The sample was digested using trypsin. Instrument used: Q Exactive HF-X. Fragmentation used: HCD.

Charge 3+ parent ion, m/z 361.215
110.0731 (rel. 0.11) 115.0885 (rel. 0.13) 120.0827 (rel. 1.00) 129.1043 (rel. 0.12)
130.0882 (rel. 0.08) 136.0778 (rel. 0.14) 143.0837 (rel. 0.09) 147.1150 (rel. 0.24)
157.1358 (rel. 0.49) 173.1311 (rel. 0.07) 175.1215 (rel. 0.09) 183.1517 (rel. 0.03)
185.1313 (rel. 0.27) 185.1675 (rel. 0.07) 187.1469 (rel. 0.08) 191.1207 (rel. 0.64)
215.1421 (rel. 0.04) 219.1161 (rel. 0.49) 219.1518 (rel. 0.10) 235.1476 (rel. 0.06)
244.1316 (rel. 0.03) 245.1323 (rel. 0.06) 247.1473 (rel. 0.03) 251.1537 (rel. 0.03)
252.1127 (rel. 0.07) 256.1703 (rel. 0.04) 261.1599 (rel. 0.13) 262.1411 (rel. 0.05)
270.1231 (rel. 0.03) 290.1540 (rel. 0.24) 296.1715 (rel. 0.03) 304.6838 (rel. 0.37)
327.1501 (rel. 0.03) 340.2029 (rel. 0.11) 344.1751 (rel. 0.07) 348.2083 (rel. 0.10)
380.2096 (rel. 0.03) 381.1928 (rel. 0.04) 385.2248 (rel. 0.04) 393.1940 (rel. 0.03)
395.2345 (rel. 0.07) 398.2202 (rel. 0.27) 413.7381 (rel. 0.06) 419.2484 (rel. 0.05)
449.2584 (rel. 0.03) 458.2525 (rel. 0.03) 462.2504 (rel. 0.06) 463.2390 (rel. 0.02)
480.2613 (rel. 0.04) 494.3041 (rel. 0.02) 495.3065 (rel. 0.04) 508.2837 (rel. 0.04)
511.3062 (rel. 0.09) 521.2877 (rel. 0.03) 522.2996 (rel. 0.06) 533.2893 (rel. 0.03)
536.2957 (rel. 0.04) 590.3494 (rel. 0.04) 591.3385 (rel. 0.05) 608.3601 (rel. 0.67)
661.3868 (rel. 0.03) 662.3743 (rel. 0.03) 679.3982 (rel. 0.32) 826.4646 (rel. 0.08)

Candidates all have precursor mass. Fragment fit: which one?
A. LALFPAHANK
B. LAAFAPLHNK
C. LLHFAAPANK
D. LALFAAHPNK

Choice B (LAAFAPLHNK). A count of matched b and y ions gives 4 for A, 13 for B, 3 for C and 4 for D.

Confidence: 99%
Peak annotations:
147.1150  y1
261.1599  y2
398.2202  y3
511.3062  y4
608.3601  y5
304.6838  y5^2
679.3982  y6
340.2029  y6^2
826.4646  y7
413.7381  y7^2
449.2584  y8^2
185.1313  b2
256.1703  b3
129.1043  y1-H2O
130.0882  y1-NH3
244.1316  y2-NH3
380.2096  y3-H2O
381.1928  y3-NH3
591.3385  y5-NH3
296.1715  y5-NH3^2
662.3743  y6-NH3
385.2248  b4-H2O
157.1358  a2
115.0885  int. AA-CO
143.0837  int. AA
191.1207  int. AF-CO
219.1161  int. AF
251.1537  int. LH
252.1127  int. HN
290.1540  int. AAF
348.2083  int. PLH
419.2484  int. APLH
462.2504  int. PLHN
110.0731  Imm-H
120.0827  Imm-F